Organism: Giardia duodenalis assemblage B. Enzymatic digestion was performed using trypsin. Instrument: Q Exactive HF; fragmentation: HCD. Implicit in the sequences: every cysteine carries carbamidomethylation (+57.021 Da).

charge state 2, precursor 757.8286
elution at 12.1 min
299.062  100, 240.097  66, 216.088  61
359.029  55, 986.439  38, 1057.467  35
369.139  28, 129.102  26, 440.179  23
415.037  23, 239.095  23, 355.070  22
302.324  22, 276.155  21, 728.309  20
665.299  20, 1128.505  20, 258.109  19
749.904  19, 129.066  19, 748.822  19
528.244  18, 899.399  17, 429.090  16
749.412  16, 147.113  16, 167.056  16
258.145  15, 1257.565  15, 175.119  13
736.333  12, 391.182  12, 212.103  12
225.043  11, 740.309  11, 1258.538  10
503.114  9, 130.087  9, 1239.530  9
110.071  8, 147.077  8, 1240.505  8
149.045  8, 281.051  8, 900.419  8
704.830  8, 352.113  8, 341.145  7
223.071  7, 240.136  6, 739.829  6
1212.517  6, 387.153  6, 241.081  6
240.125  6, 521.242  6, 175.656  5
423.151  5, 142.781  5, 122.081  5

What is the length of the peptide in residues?
The peptide is 13 residues long.

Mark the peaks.
147.113 [y1 +K], 276.155 [y2 +E], 391.182 [y3 +D], 528.244 [y4 +H], 665.299 [y5 +H], 736.333 [y6 +A], 899.399 [y7 +Y], 986.439 [y8 +S], 1057.467 [y9 +A], 1128.505 [y10 +A], 1257.565 [y11 +E], 258.109 [b2 +EQ], 387.153 [b3 +E], 129.102 [y1-H2O], 130.087 [y1-NH3], 258.145 [y2-H2O], 1239.530 [y11-H2O], 1240.505 [y11-NH3], 240.097 [b2-H2O], 241.081 [b2-NH3], 369.139 [b3-H2O], 440.179 [b4-H2O], 748.822 [precursor-H2O^2+], 110.071 [H immonium]

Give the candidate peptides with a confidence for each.
EQEAASYAHHDEK
P(correct): 99%
Other candidates: nothing close

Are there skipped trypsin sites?
No.

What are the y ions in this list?
y1, y2, y3, y4, y5, y6, y7, y8, y9, y10 and y11.

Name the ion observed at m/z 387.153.
m/z 387.153 is b3: the first 3 residues (EQE), charge 1+.